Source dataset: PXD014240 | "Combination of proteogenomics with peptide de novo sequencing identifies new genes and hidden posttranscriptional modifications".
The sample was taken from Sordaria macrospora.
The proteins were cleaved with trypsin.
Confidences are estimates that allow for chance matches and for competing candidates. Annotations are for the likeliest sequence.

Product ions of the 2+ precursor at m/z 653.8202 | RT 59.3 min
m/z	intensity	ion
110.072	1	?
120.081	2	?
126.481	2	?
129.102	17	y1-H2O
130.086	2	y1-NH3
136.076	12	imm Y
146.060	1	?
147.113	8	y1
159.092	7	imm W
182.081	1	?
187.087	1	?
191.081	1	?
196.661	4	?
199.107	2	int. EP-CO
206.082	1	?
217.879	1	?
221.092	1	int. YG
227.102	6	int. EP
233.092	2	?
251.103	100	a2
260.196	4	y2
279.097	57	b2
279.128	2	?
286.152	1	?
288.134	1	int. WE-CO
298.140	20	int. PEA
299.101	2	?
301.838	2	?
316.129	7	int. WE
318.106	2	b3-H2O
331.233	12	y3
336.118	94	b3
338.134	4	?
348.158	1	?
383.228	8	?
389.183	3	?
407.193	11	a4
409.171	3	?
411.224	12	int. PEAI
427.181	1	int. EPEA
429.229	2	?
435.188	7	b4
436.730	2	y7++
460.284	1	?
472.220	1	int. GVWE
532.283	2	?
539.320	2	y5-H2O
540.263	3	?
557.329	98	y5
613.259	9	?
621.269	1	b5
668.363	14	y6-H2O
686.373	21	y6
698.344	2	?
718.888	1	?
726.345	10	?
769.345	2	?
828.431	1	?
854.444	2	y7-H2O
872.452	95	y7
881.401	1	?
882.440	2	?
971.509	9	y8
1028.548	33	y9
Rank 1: DYGVWEPEAIK
Assignment confidence: 99%
Modified residues: none
Elemental formula: C61H87N13O19
Precursor error: +1.3 ppm
Share of listed intensity explained: 89%
Bond coverage: 8 of 10
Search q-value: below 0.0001